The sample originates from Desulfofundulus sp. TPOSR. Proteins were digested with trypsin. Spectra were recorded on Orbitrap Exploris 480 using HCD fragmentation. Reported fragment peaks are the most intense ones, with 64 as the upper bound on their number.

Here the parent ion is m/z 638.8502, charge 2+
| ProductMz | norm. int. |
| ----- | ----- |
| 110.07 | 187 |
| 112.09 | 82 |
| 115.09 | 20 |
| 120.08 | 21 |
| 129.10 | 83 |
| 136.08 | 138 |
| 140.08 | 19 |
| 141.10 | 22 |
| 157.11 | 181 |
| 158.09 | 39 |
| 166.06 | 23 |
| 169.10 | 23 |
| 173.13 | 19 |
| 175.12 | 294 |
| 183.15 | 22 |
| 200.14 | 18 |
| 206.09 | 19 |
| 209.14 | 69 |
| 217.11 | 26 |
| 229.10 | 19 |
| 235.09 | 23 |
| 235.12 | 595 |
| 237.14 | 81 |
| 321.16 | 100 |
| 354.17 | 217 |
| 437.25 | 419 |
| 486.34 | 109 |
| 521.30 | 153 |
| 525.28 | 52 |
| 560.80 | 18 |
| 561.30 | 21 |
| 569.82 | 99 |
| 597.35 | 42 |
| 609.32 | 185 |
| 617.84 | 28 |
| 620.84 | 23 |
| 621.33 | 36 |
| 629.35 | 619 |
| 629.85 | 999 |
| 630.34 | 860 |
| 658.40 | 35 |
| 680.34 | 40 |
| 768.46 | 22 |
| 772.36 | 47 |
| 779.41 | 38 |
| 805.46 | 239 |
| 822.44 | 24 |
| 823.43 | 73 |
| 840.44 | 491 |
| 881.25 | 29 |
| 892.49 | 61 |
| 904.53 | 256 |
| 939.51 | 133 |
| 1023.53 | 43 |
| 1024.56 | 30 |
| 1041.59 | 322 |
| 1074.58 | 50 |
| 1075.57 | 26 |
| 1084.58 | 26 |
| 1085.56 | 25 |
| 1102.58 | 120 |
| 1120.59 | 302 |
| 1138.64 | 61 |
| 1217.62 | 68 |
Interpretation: RPMLVAGDVYR, almost certain
Error: +7.9 ppm | Share of listed intensity explained: 55% | Cleavages seen: 8 of 10 | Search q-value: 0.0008 | Source protein: Signal recognition particle protein (ffh, A0A1M6KU80) | Measured neutral mass: 1275.686 Da
Annotation: 112.09 (immonium R-NH3) | 136.08 (immonium Y) | 157.11 (y1-H2O) | 158.09 (y1-NH3) | 175.12 (y1) | 229.10 (PM internal) | 237.14 (b2-NH3) | 321.16 (y2-NH3) | 437.25 (y3) | 560.80 (y10(2+)) | 561.30 (y10(2+) M+1) | 597.35 (b5) | 629.85 (parent-H2O(2+)) | 630.34 (parent-NH3(2+)) | 680.34 (y6) | 779.41 (y7) | 822.44 (b8-H2O) | 823.43 (b8-NH3) | 840.44 (b8) | 892.49 (y8) | 939.51 (b9) | 1023.53 (y9) | 1074.58 (a10) | 1084.58 (b10-H2O) | 1085.56 (b10-NH3) | 1102.58 (b10) | 1120.59 (y10)